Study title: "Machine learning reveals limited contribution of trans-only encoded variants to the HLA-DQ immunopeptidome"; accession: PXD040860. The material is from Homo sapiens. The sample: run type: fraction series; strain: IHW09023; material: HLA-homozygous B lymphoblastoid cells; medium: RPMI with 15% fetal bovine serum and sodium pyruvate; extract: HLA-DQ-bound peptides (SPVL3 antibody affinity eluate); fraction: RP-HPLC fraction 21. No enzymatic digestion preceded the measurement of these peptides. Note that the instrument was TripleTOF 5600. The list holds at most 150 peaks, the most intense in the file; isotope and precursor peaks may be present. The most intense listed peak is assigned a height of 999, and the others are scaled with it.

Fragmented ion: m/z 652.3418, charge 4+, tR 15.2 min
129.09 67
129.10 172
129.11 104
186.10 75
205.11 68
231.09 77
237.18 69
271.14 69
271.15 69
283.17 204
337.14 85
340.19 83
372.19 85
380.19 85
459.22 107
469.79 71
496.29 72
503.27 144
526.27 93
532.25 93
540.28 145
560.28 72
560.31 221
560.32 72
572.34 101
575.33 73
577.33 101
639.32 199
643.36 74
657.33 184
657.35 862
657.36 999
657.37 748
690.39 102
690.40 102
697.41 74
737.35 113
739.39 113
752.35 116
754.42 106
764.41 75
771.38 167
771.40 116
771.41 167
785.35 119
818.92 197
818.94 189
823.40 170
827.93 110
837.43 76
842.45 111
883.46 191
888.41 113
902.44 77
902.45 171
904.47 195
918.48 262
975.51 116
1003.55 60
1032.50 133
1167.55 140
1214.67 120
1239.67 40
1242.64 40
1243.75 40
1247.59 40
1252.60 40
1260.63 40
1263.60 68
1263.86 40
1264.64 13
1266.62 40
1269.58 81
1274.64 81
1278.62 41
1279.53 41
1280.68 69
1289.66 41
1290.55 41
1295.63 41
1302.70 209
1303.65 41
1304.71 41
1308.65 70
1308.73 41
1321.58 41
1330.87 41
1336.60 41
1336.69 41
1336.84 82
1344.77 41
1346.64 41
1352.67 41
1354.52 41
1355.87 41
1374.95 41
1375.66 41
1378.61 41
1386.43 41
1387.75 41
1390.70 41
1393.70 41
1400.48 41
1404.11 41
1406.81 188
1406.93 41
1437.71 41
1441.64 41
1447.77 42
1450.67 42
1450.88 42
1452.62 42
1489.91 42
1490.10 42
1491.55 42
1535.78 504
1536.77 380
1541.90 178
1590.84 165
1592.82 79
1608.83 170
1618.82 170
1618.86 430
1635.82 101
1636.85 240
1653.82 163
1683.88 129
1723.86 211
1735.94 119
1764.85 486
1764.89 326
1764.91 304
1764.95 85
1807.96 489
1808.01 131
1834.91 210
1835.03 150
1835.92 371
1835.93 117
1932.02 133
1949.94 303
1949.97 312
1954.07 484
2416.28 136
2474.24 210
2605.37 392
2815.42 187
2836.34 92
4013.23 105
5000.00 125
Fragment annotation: 503.27 -> y5, 560.31 -> y6, 657.36 -> y7, 771.40 -> y8, 842.45 -> y9, 469.79 -> b8 2+, 1535.78 -> b13, 1636.85 -> b14, 818.92 -> b14 2+, 1764.91 -> b15, 1835.92 -> b16, 918.48 -> b16 2+, 1949.97 -> b17, 975.51 -> b17 2+, 1618.82 -> b14-H2O, 1932.02 -> b17-H2O, 1807.96 -> a16, 526.27 -> int PGKGEG
Sequence: PLLSSQRRSYAFETQANPGKGEGL
ID confidence: probable, 90%
Other contenders: nothing close
Chemical formula: C113H180N34O37 | Precursor mass error: +5.1 ppm | Measured neutral mass: 2605.338 Da | Residues whose order the peaks leave open: P1-R8, S9-E13, K20-L24